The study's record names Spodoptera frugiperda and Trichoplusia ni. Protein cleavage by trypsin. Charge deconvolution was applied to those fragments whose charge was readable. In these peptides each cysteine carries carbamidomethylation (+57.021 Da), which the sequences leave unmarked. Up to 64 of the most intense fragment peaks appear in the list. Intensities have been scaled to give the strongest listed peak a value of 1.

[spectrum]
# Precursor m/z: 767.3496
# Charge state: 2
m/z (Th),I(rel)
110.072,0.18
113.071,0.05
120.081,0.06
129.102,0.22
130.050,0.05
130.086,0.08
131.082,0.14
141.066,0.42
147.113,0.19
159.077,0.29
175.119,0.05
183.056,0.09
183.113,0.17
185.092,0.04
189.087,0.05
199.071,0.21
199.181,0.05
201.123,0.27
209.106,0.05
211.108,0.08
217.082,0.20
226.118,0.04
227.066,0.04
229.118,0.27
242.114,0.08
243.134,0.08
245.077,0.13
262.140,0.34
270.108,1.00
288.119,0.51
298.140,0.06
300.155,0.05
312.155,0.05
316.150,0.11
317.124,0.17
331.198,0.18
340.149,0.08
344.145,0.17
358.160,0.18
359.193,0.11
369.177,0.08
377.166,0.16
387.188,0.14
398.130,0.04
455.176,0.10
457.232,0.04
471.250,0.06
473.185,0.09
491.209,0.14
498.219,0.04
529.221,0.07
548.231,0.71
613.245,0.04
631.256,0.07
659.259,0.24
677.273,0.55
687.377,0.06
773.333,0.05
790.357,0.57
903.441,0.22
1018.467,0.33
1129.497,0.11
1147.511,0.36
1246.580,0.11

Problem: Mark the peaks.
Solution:
ion	m/z
y1-18	129.102
y1-17	130.086
a2	131.082
b2-18	141.066
y1	147.113
b2	159.077
int. SE-28	189.087
int. SE-18	199.071
int. EV-28	201.123
int. EV-18	211.108
int. SE	217.082
int. ED-18	227.066
int. EV	229.118
int. IE	243.134
int. ED	245.077
y2	262.140
b3-18	270.108
b3	288.119
int. SEV-18	298.140
int. IEG	300.155
int. SEV	316.150
int. EVE-18	340.149
int. VED	344.145
int. EVE	358.160
a4	359.193
b4-18	369.177
y3	377.166
b4	387.188
int. VEDI	457.232
int. EVED	473.185
y4	491.209
b5-18	498.219
y5	548.231
b6-18	613.245
b6	631.256
y6-18	659.259
y6	677.273
y7-17	773.333
y7	790.357
y8	903.441
y9	1018.467
y10-18	1129.497
y10	1147.511
y11	1246.580

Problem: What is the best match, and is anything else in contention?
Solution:
- ASEVEDIIEGNDDK - very strong, 99%

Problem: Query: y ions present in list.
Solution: y1, y2, y3, y4, y5, y6, y7, y8, y9, y10 and y11.